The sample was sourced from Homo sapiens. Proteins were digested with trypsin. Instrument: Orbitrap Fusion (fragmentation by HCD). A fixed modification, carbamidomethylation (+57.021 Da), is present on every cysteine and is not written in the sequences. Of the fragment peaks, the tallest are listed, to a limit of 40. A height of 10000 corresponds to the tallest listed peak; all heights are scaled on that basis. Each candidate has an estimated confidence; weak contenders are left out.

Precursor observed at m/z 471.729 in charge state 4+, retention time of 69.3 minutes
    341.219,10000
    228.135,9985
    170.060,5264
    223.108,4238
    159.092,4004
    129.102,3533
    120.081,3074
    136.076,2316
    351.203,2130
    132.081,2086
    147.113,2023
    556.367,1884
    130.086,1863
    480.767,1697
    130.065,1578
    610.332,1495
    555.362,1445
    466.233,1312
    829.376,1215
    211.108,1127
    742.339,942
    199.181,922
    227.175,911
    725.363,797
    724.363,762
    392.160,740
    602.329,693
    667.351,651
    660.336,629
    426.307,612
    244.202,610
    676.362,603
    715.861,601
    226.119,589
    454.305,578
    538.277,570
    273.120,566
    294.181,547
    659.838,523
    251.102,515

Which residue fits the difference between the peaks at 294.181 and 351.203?
For a gap of 57.022, the match is glycine (G), with residue mass 57.021.

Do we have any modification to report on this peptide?
Yes; deamidation on N12.

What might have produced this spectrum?
WSYEDKDQRPLN(deam)GFK [99%]

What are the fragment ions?
147.113	y1 +K
294.181	y2 +F
351.203	y3 +G
466.233	y4 +N(deam)
676.362	y6 +PL
480.767	y8++ +QR
538.277	y9++ +D
602.329	y10++ +K
659.838	y11++ +D
724.363	y12++ +E
129.102	y1-H2O
130.086	y1-NH3
120.081	F immonium
136.076	Y immonium
159.092	W immonium
660.336	y11++ iso1

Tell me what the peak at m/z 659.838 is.
The m/z 659.838 peak is y11++, meaning the last 11 residues (DKDQRPLNGFK), charge 2+.